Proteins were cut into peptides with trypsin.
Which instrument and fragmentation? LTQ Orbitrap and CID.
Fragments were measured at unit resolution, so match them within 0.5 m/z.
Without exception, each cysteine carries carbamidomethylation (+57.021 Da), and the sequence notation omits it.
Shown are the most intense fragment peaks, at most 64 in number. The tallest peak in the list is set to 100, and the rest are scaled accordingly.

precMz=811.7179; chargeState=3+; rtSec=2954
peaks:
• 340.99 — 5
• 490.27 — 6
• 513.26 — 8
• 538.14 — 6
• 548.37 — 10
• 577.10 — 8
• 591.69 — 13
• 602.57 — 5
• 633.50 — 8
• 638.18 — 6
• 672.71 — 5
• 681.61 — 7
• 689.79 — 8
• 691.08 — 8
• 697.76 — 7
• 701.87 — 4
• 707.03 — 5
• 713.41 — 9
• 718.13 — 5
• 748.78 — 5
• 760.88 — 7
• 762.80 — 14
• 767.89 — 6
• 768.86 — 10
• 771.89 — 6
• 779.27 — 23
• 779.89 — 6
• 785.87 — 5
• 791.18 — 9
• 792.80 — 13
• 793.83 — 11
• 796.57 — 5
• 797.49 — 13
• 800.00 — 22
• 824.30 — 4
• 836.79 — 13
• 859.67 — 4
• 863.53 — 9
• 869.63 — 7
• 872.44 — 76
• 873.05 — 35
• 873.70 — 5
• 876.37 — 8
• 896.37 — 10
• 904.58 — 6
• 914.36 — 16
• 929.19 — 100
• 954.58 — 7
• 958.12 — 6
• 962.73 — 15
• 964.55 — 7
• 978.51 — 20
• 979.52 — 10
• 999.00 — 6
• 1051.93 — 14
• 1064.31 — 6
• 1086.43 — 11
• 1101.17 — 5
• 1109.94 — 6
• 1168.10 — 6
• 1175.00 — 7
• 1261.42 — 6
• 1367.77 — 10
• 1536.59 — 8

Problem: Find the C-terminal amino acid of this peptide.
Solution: R = arginine.

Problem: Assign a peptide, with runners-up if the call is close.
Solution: GASDM[+15.9949]VLADDNFATIVHAVEEGR [0.99]

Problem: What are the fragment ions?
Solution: 490.27 = y4+, 577.10 = b6+, 591.69 = y11++, 701.87 = y19+++, 779.27 = y14++ or y7-H2O+, 792.80 = y22+++, 797.49 = y7+, 836.79 = y15++, 863.53 = y16-H2O++, 872.44 = y16++, 876.37 = b9+, 896.37 = y8+, 914.36 = b18-H2O++ or b18-NH3++, 929.19 = y17++, 978.51 = y18++, 1051.93 = y19++

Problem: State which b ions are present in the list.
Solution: b6 and b9.

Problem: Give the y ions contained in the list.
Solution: y4, y7, y8, y11, y15, y16, y17, y18, y19 and y22.

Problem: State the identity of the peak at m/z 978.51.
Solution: The ion observed at m/z 978.51 is y18++. It represents the last 18 residues (VLADDNFATIVHAVEEGR), charge 2+.